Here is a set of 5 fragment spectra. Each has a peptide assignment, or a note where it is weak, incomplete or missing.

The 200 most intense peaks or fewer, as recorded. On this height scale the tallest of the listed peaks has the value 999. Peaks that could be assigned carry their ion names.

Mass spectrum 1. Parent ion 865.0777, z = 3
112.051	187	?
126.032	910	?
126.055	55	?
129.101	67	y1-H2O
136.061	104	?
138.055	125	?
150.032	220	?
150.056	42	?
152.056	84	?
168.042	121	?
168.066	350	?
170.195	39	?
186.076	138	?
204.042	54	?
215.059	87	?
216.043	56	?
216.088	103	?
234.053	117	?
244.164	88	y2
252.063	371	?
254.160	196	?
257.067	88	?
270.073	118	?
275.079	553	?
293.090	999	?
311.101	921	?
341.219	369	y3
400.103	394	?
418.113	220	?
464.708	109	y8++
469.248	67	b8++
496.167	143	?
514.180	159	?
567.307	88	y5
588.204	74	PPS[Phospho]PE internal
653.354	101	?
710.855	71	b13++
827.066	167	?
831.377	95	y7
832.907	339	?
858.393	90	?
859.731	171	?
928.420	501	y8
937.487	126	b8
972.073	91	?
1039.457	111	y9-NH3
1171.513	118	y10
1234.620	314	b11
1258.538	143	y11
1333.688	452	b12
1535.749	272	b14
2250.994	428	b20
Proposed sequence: KSNRPPQEPAEVSDQPPS[Phospho]PEPPK via the M+2 peak
Chance of being right: 90%
Close rivals: n/a
Modifications: phosphorylation on S18; Calculated monoisotopic mass: 2590.2065 Da; Protein match: cAMP-dependent protein kinase type II regulatory subunit (A0A913XKQ2); Protein positions: 22-44; Taxon: Exaiptasia diaphana

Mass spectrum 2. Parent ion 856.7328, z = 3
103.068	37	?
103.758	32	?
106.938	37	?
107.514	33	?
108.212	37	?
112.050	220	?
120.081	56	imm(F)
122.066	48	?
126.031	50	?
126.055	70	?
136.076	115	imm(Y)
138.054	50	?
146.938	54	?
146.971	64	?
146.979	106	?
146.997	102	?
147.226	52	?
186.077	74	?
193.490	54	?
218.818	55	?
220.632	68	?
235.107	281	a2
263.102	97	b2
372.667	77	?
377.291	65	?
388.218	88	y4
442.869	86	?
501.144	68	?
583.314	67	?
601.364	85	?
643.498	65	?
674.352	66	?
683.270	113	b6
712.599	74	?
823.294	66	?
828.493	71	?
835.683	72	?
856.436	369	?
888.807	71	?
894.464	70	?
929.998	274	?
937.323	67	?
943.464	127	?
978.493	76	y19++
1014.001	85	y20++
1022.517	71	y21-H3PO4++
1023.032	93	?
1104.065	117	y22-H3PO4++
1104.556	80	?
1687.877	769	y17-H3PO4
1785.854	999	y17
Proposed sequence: DFYDAAVPRPPQTVDSGPVS[Phospho]PSGK via the M+1 peak
Chance of being right: 65%
Close rivals: DFYDAAVPRPPQTVDS[Phospho]GPVSPSGK via the M+1 peak, 15%; DFYDAAVPRPPQT[Phospho]VDSGPVSPSGK via the M+1 peak, 5%
Positional isomers that this scan does not fully resolve.

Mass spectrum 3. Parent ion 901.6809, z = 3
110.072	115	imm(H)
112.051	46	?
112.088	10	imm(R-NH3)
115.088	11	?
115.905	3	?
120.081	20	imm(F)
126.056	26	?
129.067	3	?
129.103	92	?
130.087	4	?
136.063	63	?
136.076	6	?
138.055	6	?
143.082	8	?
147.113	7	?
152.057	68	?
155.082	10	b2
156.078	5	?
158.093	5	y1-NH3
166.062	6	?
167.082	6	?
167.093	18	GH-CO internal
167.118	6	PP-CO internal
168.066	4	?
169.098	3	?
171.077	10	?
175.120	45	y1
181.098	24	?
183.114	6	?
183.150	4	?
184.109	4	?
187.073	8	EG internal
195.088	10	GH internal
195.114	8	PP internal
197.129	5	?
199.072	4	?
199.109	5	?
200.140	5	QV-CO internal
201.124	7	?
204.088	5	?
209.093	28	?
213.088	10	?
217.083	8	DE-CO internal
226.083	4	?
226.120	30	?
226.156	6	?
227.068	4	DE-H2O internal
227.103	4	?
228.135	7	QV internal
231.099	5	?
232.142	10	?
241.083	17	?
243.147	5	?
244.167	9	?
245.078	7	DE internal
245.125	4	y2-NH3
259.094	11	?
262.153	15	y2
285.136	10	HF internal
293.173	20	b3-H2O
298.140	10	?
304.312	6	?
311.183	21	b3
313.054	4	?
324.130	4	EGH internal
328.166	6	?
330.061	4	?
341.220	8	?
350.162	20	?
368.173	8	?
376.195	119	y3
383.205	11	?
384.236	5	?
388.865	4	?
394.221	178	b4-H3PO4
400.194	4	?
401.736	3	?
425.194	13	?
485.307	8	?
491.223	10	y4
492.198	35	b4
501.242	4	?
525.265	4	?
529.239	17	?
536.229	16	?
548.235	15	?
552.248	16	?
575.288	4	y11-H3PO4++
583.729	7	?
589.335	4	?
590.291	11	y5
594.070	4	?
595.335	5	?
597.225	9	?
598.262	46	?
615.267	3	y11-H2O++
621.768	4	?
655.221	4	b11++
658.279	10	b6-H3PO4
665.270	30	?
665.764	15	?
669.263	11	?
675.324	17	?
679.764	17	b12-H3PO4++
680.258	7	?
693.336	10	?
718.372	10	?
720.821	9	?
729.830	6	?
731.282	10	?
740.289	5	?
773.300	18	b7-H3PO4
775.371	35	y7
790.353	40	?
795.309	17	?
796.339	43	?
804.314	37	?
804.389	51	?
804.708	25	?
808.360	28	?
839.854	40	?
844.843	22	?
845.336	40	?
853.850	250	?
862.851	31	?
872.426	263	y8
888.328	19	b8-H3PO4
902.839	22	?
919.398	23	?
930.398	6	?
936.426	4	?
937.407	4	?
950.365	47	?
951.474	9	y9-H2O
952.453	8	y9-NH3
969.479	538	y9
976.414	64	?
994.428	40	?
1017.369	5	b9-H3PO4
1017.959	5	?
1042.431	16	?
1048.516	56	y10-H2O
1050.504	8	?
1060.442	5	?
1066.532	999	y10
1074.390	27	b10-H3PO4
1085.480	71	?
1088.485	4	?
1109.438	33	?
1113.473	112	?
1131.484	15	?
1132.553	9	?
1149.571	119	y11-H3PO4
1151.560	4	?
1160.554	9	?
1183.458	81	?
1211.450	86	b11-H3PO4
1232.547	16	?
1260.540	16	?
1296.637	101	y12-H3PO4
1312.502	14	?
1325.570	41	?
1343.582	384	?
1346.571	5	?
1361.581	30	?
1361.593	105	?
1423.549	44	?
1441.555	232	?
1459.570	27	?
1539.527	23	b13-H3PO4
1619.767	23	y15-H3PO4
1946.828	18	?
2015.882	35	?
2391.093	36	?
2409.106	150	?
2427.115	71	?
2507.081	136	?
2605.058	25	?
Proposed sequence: GPRT[Phospho]PS[Phospho]DDEGHFT[Phospho]PPPGQVDNSR
Chance of being right: 99%
Close rivals: n/a
Modifications: phosphorylation on T4, phosphorylation on S6 and phosphorylation on T13; Calculated monoisotopic mass: 2702.0201 Da; Protein match: C3H1-type domain-containing protein (A0A913XLN1); Protein positions: 557-579; Taxon: Exaiptasia diaphana

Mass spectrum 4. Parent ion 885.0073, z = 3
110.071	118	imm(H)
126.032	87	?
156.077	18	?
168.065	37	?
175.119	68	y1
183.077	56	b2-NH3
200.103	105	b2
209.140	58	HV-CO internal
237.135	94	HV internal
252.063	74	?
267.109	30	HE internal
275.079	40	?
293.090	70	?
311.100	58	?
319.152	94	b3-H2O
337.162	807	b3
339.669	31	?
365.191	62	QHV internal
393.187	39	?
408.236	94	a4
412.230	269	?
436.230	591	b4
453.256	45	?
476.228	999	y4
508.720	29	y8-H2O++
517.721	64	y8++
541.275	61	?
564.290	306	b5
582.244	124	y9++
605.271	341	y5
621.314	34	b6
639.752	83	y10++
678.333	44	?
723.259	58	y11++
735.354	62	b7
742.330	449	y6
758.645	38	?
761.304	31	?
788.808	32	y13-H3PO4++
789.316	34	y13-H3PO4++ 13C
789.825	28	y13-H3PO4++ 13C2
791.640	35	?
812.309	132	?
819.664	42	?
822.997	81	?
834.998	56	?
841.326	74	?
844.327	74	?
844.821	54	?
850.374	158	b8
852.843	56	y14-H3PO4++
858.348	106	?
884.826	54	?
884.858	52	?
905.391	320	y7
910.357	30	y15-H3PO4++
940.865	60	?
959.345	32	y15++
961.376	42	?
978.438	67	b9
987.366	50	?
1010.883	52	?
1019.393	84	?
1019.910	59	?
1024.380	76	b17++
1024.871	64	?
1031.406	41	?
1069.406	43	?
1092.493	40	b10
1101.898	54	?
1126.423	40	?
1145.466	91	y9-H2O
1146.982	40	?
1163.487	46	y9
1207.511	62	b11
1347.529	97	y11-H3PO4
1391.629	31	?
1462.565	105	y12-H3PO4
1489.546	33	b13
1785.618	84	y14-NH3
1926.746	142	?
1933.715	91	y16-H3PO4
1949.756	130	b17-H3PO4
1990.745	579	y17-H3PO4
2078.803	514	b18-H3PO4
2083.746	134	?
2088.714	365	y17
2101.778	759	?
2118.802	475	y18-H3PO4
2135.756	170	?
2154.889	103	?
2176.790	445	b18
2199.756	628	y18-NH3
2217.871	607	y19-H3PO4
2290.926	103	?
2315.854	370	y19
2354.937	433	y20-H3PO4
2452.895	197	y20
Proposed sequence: AQHVQGNDQNDS[Phospho]DEEYHEP[Oxidation]GMR via the M+1 peak
Chance of being right: 85%
Close rivals: AQHVQGNDQNDS[Phospho]DEEYHEPGM[Oxidation]R via the M+1 peak, 10%
Positional isomers that this scan does not fully resolve.
Modifications: phosphorylation on S12 and oxidation on P19; Calculated monoisotopic mass: 2650.9980 Da; Protein match: REST corepressor (A0A913X452); Protein positions: 30-51; Taxon: Exaiptasia diaphana

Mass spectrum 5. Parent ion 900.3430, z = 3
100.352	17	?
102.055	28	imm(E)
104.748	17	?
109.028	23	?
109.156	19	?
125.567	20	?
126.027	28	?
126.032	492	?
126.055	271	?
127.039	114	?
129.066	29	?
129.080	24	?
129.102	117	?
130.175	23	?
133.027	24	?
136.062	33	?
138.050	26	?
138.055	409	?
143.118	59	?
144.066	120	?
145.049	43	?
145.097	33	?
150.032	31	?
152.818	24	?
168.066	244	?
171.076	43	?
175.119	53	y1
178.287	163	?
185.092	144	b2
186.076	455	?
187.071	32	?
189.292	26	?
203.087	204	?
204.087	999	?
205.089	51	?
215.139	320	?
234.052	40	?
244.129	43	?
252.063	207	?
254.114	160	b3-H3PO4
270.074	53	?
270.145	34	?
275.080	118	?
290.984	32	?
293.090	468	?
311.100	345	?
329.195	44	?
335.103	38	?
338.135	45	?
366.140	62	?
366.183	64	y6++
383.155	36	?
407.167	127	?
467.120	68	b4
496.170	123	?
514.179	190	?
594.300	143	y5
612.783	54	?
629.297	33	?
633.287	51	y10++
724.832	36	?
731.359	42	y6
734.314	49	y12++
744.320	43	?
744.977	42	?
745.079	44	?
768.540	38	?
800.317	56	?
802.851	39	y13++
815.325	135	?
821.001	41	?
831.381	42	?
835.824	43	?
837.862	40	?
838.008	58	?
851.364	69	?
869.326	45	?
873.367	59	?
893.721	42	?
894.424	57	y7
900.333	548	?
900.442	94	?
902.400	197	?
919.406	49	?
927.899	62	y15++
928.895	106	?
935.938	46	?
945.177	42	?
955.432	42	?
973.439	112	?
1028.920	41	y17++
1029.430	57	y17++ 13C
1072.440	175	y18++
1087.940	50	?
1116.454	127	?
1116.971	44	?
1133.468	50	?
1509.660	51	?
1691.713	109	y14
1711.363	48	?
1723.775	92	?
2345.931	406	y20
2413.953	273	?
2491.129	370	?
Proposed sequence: SPS[Phospho]DSSSDYSHSDNEQYHGQFSR via the M+2 peak
Chance of being right: 80%
Close rivals: S[Phospho]PSDSSSDYSHSDNEQYHGQFSR via the M+2 peak, 10%
Positional isomers that this scan does not fully resolve.
Protein match: CortBP2/NAV1-like AAA+ ATPase lid domain-containing protein (A0A913YPE5); Protein positions: 1004-1026; Taxon: Exaiptasia diaphana

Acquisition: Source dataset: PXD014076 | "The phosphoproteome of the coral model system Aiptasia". Sampled organism(s): Exaiptasia diaphana. Protease used: trypsin. Charge deconvolution was applied to those fragments whose charge was readable.